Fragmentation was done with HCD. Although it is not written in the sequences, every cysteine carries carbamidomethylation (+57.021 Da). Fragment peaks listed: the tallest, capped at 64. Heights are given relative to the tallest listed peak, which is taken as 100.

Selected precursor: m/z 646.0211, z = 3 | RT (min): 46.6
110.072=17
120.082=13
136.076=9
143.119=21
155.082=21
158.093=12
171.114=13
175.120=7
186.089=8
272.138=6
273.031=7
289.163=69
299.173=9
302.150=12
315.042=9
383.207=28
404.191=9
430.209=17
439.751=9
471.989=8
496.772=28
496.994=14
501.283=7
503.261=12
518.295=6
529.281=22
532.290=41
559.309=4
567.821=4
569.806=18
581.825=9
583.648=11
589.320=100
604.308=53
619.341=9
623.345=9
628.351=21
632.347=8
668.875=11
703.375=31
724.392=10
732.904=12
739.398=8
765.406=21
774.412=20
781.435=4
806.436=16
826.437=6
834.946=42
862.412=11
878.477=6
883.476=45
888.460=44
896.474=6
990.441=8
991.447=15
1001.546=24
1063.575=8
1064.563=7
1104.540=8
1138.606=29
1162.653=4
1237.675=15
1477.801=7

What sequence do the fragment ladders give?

Taking the precursor at m/z 646.0211 with its charge of 3+, we get a neutral mass of 1935.041 Da.

The y-ion series, read from the C-terminus, with a start of 19.018 (water plus a proton):
y1 175.120: +156.102 = R
y2 289.163: +114.043 = N
y3 404.191: +115.028 = D
y4 503.261: +99.070 = V
y5 604.308: +101.047 = T
y6 703.375: +99.067 = V
y7 774.412: +71.037 = A
y8 888.460: +114.048 = N
y9 1001.546: +113.086 = L/I
y10 1138.606: +137.060 = H
y11 1237.675: +99.069 = V
Taking the last y ion from MH+ leaves 698.37 = residues left unassigned

b series, N-terminal end first, starting from the mass of a proton (1.007):
b2 171.114: +170.107 = a gap consistent with A + V, or G + L/I
b(n) 1162.653: +991.539 = residues left unassigned

b 171.114 plus y 1237.675 differs from the neutral mass plus two protons by 528.27 = residues left unassigned

What the steps support is <170.107><528.27>VHLNAVTVDNR; they leave the rest open. Read L as L or I.

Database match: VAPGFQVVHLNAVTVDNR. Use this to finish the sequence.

VA accounts for the 170.107 gap (calc. 170.106).
PGFQV accounts for the 528.27 gap (calc. 528.270).
Calculated mass 1935.033 Da; observed 1935.041 Da.

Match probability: 99%
Annotated peaks: 175.120 is y1; 289.163 is y2; 404.191 is y3; 503.261 is y4; 604.308 is y5; 703.375 is y6; 774.412 is y7; 888.460 is y8; 1001.546 is y9; 1138.606 is y10; 569.806 is y10²⁺; 1237.675 is y11; 619.341 is y11²⁺; 668.875 is y12²⁺; 732.904 is y13²⁺; 806.436 is y14²⁺; 834.946 is y15²⁺; 883.476 is y16²⁺; 589.320 is y16³⁺; 171.114 is b2; 1162.653 is b11; 581.825 is b11²⁺; 158.093 is y1-NH3; 272.138 is y2-NH3; 724.392 is y13-NH3²⁺; 826.437 is y15-NH3²⁺; 781.435 is b8-NH3; 143.119 is a2; 155.082 is internal PG; 186.089 is internal NA; 299.173 is internal LNA; 302.150 is internal PGF; 430.209 is internal PGFQ; 529.281 is internal PGFQV; 628.351 is internal PGFQVV; 110.072 is imm. H; 120.082 is imm. F